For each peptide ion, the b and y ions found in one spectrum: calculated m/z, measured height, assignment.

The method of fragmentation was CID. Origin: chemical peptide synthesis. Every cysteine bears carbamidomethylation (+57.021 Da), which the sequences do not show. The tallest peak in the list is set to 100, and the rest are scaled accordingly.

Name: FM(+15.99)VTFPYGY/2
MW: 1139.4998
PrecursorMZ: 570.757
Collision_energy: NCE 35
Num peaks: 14
182.081 63 y1
239.103 15 y2
295.111 40 b2
394.180 9 b3
402.166 3 y3
495.227 21 b4
499.219 38 y4
642.296 21 b5
646.287 11 y5
739.348 5 b6
747.335 5 y6
846.403 49 y7
902.412 16 b7
959.433 100 b8

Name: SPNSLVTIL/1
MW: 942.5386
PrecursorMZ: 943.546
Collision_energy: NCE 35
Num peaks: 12
299.135 4 b3
346.234 1 y3
386.167 3 b4
445.302 2 y4
499.251 20 b5
558.386 1 y5
598.320 100 b6
645.418 3 y6
699.367 52 b7
759.461 9 y7
812.451 93 b8
856.514 2 y8

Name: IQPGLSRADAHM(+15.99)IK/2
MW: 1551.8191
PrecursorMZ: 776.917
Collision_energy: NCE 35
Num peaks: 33
242.150 5 b2
260.197 3 y2
339.203 1 b3
396.224 1 b4
401.200 1 y7++
407.232 5 y3
412.243 1 b8++
479.250 4 y8++
505.275 1 b10++
509.308 4 b5
544.291 4 y4
573.804 6 b11++
579.308 3 y10++
596.340 3 b6
615.328 49 y5
647.322 54 b12++
656.346 100 y12++
703.864 42 b13++
720.375 9 y13++
730.355 9 y6
752.441 5 b7
801.392 1 y7
823.478 3 b8
938.505 54 b9
957.493 3 y8
1009.543 10 b10
1044.526 5 y9
1146.601 13 b11
1157.609 3 y10
1214.631 1 y11
1293.637 9 b12
1311.684 25 y12
1406.721 3 b13

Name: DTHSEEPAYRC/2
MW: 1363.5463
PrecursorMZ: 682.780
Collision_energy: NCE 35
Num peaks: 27
217.082 1 b2
285.611 1 b5++
333.655 1 y5++
335.150 9 y2
350.133 1 b6++
354.141 12 b3
398.176 1 y6++
398.659 1 b7++
434.178 1 b8++
441.173 11 b4
498.213 8 y3
506.214 1 y8++
569.250 4 y4
570.215 16 b5
593.760 18 b10++
625.267 52 y10++
666.303 100 y5
699.258 46 b6
795.345 48 y6
796.311 21 b7
867.348 5 b8
924.388 47 y7
1011.420 94 y8
1030.411 8 b9
1148.479 2 y9
1186.512 2 b10
1249.527 1 y10

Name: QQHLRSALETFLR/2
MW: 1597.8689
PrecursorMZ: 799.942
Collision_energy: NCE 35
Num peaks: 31
257.124 2 b2
288.203 5 y2
394.183 4 b3
411.222 7 b7++
425.245 3 y7++
435.271 5 y3
507.267 4 b4
532.286 4 b9++
536.319 100 y4
582.810 19 b10++
603.354 16 y10++
656.344 10 b11++
663.369 44 b5
665.362 18 y5
671.883 33 y11++
712.886 11 b12++
735.912 31 y12++
750.401 13 b6
778.446 54 y6
821.438 3 b7
849.483 12 y7
934.522 14 b8
936.515 61 y8
1063.564 79 b9
1092.616 3 y9
1164.612 4 b10
1205.700 4 y10
1311.680 7 b11
1342.759 1 y11
1424.765 39 b12
1470.818 1 y12

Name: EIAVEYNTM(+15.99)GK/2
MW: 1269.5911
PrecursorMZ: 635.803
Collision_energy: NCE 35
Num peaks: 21
204.134 2 y2
243.134 5 b2
314.171 9 b3
351.170 2 y3
365.165 1 y6++
413.239 9 b4
452.217 7 y4
479.221 6 y8++
514.740 12 y9++
542.282 9 b5
566.260 21 y5
571.282 1 y10++
705.345 5 b6
729.324 45 y6
819.388 2 b7
858.366 100 y7
920.436 1 b8
957.435 15 y8
1028.472 24 y9
1067.471 3 b9
1124.493 1 b10

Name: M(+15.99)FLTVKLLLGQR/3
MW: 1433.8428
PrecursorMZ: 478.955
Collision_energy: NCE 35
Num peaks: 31
152.092 1 y2++
175.119 10 y1
180.603 1 y3++
237.145 11 y4++
293.687 5 y5++
295.111 24 b2
303.178 7 y2
350.229 13 y6++
360.199 83 y3
368.707 8 b6++
408.195 28 b3
414.277 22 y7++
425.249 22 b7++
463.811 45 y8++
473.283 100 y4
481.791 1 b8++
509.243 7 b4
514.335 81 y9++
538.333 25 b9++
570.877 78 y10++
586.367 33 y5
608.311 14 b5
644.411 18 y11++
699.451 11 y6
736.406 11 b6
827.546 3 y7
849.490 13 b7
926.615 1 y8
962.574 7 b8
1075.658 1 b9
1132.680 1 b10

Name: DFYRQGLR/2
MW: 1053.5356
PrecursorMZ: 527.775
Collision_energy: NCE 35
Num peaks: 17
175.119 4 y1
263.103 1 b2
288.203 1 y2
315.196 1 y5++
345.224 2 y3
384.177 1 b6++
396.727 3 y6++
426.166 1 b3
440.719 1 b7++
470.262 100 y7++
473.283 4 y4
582.267 2 b4
629.384 1 y5
710.326 1 b5
767.347 1 b6
792.448 1 y6
880.431 8 b7

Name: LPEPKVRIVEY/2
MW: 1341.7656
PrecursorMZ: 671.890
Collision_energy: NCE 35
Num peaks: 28
211.144 6 b2
283.171 1 b5++
311.124 2 y2
332.705 1 b6++
340.187 18 b3
340.192 18 y5++
410.756 3 b7++
437.239 1 b4
453.774 7 y7++
467.298 11 b8++
502.300 59 y8++
516.832 19 b9++
523.276 1 y4
565.334 2 b5
566.822 3 y9++
581.353 58 b10++
615.348 83 y10++
664.403 1 b6
679.377 11 y5
778.446 14 y6
820.504 2 b7
906.541 5 y7
933.588 5 b8
1003.594 100 y8
1032.656 7 b9
1132.636 15 y9
1161.699 2 b10
1229.689 2 y10

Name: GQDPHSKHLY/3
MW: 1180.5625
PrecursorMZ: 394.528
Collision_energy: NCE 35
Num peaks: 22
182.081 2 y1
186.087 7 b2
268.117 1 b5++
295.165 1 y2
301.114 15 b3
311.633 1 b6++
324.179 1 y5++
375.680 3 b7++
392.709 1 y6++
398.167 1 b4
432.224 7 y3
441.235 100 y7++
444.210 1 b8++
498.749 33 y8++
500.752 2 b9++
535.226 1 b5
560.319 1 y4
562.778 1 y9++
622.258 1 b6
647.351 1 y5
750.353 1 b7
784.410 1 y6

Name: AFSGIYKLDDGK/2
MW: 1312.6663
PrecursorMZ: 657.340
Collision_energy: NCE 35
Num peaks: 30
204.134 26 y2
219.113 8 b2
306.145 4 b3
319.161 30 y3
338.187 2 y6++
363.166 6 b4
384.208 1 b7++
419.719 4 y7++
434.188 12 y4
476.250 16 b5
476.261 16 y8++
498.263 2 b9++
504.772 23 y9++
547.272 29 y5
548.288 80 y10++
555.777 5 b10++
584.288 8 b11++
621.822 28 y11++
639.314 73 b6
675.367 22 y6
767.409 6 b7
838.430 100 y7
880.493 14 b8
951.515 15 y8
995.520 53 b9
1008.536 23 y9
1095.568 47 y10
1110.547 88 b10
1167.568 9 b11
1242.636 1 y11

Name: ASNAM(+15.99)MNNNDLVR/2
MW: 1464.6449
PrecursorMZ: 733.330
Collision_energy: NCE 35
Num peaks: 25
273.119 6 b3
274.187 19 y2
344.156 11 b4
387.271 26 y3
488.237 2 y8++
491.192 22 b5
502.298 27 y4
561.755 17 y9++
597.274 20 y10++
616.341 33 y5
622.232 24 b6
654.295 58 y11++
697.811 11 y12++
730.384 1 y6
736.275 1 b7
844.427 88 y7
850.318 12 b8
964.361 7 b9
975.468 100 y8
1079.388 15 b10
1122.503 59 y9
1192.472 9 b11
1193.540 23 y10
1291.541 27 b12
1307.583 1 y11